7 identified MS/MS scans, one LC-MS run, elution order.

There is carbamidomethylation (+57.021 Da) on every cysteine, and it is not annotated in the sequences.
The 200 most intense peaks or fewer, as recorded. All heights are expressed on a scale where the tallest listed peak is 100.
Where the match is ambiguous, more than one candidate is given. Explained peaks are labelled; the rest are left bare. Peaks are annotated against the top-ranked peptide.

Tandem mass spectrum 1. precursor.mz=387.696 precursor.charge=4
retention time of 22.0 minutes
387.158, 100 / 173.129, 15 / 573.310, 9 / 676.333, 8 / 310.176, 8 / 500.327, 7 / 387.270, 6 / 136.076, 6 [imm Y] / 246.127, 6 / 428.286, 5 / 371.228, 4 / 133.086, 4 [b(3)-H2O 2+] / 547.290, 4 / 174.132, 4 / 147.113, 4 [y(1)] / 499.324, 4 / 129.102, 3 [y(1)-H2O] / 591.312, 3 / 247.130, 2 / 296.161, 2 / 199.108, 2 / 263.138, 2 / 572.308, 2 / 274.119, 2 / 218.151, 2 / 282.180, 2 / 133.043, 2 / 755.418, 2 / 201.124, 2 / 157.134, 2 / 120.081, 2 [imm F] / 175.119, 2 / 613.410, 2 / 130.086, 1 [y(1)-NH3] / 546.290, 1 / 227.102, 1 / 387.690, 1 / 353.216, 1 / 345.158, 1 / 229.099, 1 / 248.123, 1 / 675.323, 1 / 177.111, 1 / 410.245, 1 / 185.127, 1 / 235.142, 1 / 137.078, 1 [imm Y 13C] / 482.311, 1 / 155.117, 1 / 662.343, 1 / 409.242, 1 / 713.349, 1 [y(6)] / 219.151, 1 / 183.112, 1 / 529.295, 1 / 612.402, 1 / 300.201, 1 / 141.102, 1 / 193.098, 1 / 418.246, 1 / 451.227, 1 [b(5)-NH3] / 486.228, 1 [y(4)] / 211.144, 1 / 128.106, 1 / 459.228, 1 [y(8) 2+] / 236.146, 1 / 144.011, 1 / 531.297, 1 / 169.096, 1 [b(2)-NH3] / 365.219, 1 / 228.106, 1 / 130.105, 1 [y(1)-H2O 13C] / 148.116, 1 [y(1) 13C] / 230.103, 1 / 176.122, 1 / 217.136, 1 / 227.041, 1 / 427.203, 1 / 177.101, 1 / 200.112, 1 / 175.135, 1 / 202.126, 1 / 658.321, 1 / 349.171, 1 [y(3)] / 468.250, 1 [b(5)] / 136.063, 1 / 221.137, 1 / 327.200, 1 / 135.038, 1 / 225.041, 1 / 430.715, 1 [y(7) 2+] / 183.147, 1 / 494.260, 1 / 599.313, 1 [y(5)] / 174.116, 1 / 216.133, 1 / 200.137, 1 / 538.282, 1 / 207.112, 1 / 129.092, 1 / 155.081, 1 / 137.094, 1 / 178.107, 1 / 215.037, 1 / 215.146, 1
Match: KGPQGYGFNLHSDK 90%
Theoretical neutral mass: 1546.7528 Da; Residues whose order the peaks leave open: K1-G5, S12-D13

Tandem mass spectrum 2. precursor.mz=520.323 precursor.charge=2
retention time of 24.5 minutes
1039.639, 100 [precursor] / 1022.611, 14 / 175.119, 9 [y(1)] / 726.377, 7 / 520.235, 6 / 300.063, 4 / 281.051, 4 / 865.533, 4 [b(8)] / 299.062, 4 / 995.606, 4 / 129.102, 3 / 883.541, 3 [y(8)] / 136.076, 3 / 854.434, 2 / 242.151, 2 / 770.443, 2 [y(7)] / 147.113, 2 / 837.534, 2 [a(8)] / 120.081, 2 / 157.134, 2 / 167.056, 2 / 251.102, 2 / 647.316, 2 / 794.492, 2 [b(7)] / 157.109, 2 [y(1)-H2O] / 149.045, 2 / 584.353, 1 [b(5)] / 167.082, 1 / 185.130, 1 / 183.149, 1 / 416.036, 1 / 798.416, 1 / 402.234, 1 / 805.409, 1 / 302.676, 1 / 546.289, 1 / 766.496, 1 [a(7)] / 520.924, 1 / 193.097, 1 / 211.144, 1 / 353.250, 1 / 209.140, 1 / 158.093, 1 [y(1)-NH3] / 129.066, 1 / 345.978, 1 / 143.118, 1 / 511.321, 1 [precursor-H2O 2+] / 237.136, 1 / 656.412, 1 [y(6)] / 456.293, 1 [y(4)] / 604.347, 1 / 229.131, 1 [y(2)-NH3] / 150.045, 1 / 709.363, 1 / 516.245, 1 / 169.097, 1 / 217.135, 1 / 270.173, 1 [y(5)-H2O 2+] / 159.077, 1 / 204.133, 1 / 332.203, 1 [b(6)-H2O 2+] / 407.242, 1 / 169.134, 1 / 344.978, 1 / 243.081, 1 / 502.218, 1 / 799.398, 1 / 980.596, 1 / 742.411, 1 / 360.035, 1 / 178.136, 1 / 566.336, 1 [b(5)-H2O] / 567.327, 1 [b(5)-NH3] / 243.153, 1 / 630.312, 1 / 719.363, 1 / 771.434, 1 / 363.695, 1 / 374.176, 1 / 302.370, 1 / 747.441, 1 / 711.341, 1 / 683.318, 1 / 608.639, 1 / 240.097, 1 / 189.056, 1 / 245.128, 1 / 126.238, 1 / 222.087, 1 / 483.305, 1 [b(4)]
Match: RLNVTPLAR 90%
Theoretical neutral mass: 1038.6298 Da; Residues whose order the peaks leave open: P6-L7

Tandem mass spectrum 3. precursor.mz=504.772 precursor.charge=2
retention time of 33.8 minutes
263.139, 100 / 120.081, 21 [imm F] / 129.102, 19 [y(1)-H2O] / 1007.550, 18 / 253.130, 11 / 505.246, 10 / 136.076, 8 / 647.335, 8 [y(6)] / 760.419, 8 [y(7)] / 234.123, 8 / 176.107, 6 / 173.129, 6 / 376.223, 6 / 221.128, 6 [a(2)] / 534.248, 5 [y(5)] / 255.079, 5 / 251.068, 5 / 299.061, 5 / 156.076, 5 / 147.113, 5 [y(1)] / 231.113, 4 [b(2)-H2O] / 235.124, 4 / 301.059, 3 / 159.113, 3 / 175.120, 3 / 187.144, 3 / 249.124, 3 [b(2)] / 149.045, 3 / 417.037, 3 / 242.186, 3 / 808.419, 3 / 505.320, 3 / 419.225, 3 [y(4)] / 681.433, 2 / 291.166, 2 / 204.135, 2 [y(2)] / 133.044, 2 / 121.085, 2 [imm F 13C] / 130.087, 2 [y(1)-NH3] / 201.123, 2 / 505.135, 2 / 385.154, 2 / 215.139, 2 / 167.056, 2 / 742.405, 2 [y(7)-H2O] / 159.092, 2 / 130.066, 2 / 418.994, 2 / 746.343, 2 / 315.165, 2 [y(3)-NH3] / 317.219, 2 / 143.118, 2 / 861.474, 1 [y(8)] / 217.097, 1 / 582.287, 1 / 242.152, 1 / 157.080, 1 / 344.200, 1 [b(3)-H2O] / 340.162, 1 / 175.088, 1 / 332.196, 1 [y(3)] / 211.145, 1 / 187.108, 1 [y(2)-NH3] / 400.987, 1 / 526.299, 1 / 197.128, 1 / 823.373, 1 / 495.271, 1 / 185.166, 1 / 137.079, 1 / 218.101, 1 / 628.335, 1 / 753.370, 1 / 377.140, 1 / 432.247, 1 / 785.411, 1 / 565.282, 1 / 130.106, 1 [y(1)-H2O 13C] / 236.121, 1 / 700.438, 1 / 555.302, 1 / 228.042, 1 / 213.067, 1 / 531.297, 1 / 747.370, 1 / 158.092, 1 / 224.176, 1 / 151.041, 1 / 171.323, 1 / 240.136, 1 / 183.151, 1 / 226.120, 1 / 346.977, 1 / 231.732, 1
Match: FTILDSQGK 99%
Theoretical neutral mass: 1007.5288 Da; Residues whose order the peaks leave open: none

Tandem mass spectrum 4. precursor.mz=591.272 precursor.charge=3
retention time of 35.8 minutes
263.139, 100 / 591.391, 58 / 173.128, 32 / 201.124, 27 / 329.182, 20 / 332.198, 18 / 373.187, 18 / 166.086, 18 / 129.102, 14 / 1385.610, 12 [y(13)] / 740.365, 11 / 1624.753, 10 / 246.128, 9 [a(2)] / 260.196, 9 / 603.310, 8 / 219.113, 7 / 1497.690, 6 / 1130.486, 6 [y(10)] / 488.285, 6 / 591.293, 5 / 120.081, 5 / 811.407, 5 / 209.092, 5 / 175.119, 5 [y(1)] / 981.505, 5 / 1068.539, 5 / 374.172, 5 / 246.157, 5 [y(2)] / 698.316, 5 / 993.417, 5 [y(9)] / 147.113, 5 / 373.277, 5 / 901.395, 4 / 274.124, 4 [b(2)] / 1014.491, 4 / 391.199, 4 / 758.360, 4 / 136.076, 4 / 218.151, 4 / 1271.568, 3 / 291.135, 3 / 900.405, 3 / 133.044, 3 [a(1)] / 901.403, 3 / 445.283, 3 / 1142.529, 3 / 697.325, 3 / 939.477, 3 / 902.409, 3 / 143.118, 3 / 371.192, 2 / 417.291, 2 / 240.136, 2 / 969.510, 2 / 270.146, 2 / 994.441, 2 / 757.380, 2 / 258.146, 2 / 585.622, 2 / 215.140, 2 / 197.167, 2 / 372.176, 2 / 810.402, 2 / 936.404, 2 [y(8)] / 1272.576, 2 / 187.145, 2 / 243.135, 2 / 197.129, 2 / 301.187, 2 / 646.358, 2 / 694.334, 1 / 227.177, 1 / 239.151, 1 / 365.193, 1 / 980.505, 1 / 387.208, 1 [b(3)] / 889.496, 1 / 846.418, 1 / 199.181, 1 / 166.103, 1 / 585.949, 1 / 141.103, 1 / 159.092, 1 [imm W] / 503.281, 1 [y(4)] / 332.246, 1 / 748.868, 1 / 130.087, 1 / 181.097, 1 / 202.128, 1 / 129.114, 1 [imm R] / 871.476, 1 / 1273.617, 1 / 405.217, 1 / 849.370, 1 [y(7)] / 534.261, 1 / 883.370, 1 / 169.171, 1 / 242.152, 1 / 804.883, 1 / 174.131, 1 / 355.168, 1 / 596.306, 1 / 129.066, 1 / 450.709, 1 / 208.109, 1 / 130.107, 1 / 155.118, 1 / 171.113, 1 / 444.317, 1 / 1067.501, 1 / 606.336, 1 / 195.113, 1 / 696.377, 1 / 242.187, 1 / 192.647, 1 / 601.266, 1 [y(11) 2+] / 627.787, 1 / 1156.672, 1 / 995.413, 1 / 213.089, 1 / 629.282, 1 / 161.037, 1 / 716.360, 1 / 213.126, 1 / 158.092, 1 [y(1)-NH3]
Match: CLLPSAHGSCADWAAR 90%
Theoretical neutral mass: 1770.7930 Da; Residues whose order the peaks leave open: C1-L2, P4-S5, C10-D12, W13-A14
Likely interfering peptide: KQELEEICHDLEAR (3+, m/z 590.62): 488.285: y(4) | 603.310: y(5) | 757.380: b(6) | 900.405: y(7) | 1142.529: y(9) | 1271.568: y(10)

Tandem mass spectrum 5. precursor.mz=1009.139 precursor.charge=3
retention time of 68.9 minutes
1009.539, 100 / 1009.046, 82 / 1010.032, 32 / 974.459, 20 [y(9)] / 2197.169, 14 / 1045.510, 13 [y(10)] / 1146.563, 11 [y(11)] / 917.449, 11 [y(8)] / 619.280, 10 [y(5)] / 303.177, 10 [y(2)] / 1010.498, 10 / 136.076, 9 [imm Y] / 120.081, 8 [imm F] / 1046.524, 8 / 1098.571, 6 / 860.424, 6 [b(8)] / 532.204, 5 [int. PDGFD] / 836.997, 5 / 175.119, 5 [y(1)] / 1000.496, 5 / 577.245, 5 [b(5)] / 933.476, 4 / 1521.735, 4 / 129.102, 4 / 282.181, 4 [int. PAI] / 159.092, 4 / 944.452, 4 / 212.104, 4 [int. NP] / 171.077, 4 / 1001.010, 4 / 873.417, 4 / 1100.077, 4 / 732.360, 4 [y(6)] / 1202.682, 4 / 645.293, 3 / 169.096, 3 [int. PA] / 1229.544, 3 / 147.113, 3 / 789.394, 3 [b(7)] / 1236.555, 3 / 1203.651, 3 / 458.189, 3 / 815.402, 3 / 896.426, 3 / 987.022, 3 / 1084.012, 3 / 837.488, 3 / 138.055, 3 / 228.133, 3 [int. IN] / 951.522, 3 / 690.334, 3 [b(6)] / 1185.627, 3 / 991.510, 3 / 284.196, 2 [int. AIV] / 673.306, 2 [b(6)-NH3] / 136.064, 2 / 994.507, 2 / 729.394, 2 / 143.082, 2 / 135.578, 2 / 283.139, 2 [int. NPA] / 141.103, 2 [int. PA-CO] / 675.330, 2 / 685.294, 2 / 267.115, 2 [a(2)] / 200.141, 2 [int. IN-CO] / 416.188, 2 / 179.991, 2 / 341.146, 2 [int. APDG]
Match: YMNPAIVAPDGFDIIDM[Oxidation]TAGGQINSDQR 90%
Theoretical neutral mass: 3024.3957 Da; Residues whose order the peaks leave open: Y1-A5, P9-M17, G21-Q22, N24-D26

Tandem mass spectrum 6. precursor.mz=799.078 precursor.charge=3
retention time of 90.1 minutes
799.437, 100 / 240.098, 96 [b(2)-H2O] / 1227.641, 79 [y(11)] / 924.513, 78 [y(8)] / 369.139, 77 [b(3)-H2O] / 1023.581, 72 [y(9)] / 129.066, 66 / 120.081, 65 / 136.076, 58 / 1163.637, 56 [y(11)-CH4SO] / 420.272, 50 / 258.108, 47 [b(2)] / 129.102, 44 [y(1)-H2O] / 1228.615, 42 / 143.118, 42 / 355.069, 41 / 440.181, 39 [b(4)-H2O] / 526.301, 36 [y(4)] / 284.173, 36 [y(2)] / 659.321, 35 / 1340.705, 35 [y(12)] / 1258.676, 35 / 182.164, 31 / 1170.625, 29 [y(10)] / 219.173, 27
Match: EQEAQVEQLLGM[Oxidation]VEGLVLEHK 90%
Theoretical neutral mass: 2394.2101 Da; Residues whose order the peaks leave open: E1-Q2, E3-L9, E14-V17, L18-E19, H20-K21

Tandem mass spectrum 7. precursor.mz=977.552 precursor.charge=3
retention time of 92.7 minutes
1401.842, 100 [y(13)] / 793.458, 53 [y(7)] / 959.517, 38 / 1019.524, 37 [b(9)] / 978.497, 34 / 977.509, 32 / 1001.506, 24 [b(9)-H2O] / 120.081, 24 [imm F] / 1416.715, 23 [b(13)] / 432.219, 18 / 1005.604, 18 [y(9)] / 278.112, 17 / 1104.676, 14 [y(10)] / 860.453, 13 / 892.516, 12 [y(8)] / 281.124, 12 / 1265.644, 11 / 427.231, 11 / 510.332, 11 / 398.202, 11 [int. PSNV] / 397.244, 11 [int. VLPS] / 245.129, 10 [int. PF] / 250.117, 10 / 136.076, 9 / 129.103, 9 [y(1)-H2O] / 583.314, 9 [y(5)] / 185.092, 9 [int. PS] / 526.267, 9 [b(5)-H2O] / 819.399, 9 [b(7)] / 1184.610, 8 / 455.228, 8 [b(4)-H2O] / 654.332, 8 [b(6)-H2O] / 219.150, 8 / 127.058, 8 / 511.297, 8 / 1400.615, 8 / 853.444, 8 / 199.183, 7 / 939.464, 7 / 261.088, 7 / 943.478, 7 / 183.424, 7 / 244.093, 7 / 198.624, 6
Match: EPFVAQFSLPSNVLPSLVLVPLHTTPK 90%
Theoretical neutral mass: 2929.6317 Da; Residues whose order the peaks leave open: E1-F7, S8-L9, P10-V13, P15-L17, P21-L22, H23-K27

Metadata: Sample: Homo sapiens. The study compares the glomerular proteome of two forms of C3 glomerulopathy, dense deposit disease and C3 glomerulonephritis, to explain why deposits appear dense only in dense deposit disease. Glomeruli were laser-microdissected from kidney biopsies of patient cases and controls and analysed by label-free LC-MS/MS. Experimental condition: material: laser-microdissected glomeruli (FFPE kidney biopsy). The proteins were cleaved with trypsin.